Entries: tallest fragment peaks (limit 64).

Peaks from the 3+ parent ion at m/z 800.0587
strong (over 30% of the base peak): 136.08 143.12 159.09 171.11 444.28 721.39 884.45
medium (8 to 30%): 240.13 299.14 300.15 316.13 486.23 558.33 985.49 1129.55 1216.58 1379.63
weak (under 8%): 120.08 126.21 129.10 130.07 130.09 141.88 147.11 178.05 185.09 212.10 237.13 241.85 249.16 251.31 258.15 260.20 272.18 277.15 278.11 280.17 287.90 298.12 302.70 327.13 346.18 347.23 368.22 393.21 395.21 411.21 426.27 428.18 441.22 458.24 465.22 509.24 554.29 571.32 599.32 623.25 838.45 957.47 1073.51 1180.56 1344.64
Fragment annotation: immonium Y (136.08); y4 (444.28); y6 (721.39); b2 (171.11); a2 (143.12); immonium W (159.09); y7 (884.45); y5 (558.33); b4 (486.23); y11 (1216.58); b3 (300.15); y8 (985.49); int. YY-CO (299.14); y10 (1129.55); int. IGS-H2O (240.13); y12 (1379.63); int. EW (316.13); int. IGS (258.15); a4 (458.24); y1-H2O (129.10); int. YY (327.13); b5 (599.32); y4-H2O (426.27); y3 (347.23); y1-NH3 (130.09); a5 (571.32); int. IY-CO (249.16); y1 (147.11); int. EW-H2O (298.12); int. IY (277.15); b8-H2O (838.45); int. PS (185.09); int. NP (212.10); y2 (260.20); int. YN (278.11)
Putative peptide: GLEWIGSIYYSGSTYYNPSLK
Estimated probability: 0.99
Other contenders: nothing close
PTMs: none | Monoisotopic mass: 2397.1529 Da | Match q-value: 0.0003 | From protein: Immunoglobulin heavy variable 4-39 (IGHV4-39, P01824) | Position in protein: 72-92 | Organism: Homo sapiens

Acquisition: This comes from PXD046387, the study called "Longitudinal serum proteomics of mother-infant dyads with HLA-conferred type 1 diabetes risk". The sample material stems from Homo sapiens. Sample details: material: serum; clinical group: HLA-conferred type 1 diabetes risk. Protease: trypsin. Fragmentation by HCD; spectra measured on Q Exactive HF.